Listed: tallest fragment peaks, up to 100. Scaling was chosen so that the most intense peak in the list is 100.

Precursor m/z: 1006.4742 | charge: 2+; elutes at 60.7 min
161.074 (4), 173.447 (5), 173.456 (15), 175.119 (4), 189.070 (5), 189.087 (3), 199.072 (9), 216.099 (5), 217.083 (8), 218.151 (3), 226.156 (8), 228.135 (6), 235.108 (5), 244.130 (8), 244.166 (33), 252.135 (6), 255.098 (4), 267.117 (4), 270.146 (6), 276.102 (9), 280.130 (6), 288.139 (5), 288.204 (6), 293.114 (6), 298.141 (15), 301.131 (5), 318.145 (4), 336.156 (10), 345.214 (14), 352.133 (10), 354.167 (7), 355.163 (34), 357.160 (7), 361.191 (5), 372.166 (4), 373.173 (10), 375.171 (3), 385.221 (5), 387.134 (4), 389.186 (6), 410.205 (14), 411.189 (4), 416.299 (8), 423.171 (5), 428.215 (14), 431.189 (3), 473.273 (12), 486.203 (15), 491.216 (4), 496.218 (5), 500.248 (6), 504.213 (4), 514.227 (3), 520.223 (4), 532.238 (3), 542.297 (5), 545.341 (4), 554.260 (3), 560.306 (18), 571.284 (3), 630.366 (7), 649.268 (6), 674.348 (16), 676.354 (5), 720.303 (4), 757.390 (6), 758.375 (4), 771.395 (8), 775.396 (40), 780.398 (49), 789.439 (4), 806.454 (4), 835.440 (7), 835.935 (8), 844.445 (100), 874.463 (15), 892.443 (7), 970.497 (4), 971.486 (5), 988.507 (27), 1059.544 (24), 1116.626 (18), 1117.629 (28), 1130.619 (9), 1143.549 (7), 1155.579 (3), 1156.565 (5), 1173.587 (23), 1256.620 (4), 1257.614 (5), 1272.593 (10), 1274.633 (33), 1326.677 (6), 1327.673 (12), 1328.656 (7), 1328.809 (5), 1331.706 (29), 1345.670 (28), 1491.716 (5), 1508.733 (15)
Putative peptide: ESVGMYATNANVTNSGATPK (confidence 99%)
Calculated mass: 2010.9317 Da
Error: +1.1 ppm
Backbone bonds with an ion: 15 of 19
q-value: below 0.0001
Taxon: Fusobacterium nucleatum
Precursor neutral mass: 2010.934 Da
Stretches of unproven order: E1-S2, V3-G4, G16-A17, P19-K20
Peaks accounted for: 244.166 -> y2; 345.214 -> y3; 473.273 -> y5; 560.306 -> y6; 674.348 -> y7; 775.396 -> y8; 874.463 -> y9; 988.507 -> y10; 1059.544 -> y11; 1173.587 -> y12; 1274.633 -> y13; 1345.670 -> y14; 1508.733 -> y15; 217.083 -> b2; 373.173 -> b4; 504.213 -> b5; 226.156 -> y2-H2O; 542.297 -> y6-H2O; 757.390 -> y8-H2O; 758.375 -> y8-NH3; 970.497 -> y10-H2O; 971.486 -> y10-NH3; 1155.579 -> y12-H2O; 1156.565 -> y12-NH3; 1256.620 -> y13-H2O; 1257.614 -> y13-NH3; 1327.673 -> y14-H2O; 1328.656 -> y14-NH3; 1491.716 -> y15-NH3; 199.072 -> b2-H2O; 298.141 -> b3-H2O; 355.163 -> b4-H2O; 486.203 -> b5-H2O; 649.268 -> b6-H2O; 720.303 -> b7-H2O; 189.087 -> a2; 161.074 -> GM-CO internal; 189.070 -> GM internal; 216.099 -> TN internal; 235.108 -> YA internal; 244.130 -> SVG internal; 252.135 -> ATP-H2O internal; 270.146 -> ATP internal; 288.139 -> VGM internal; 318.145 -> YAT-H2O internal; 336.156 -> YAT internal; 352.133 -> GMY internal; 375.171 -> SVGM internal; 423.171 -> GMYA internal

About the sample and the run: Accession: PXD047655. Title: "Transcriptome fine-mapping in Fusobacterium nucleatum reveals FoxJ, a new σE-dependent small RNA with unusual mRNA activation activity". Taxon: Fusobacterium nucleatum subsp. nucleatum ATCC 23726. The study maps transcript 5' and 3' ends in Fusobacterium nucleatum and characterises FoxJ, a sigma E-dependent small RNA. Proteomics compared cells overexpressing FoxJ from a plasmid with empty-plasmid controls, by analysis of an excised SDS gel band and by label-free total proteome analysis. Sample conditions: strain: ATCC 23726; material: cells; genome: NZ_CP028109.1. Digestion: trypsin. The peptide ions were fragmented by HCD; the mass spectrometer was Orbitrap Fusion.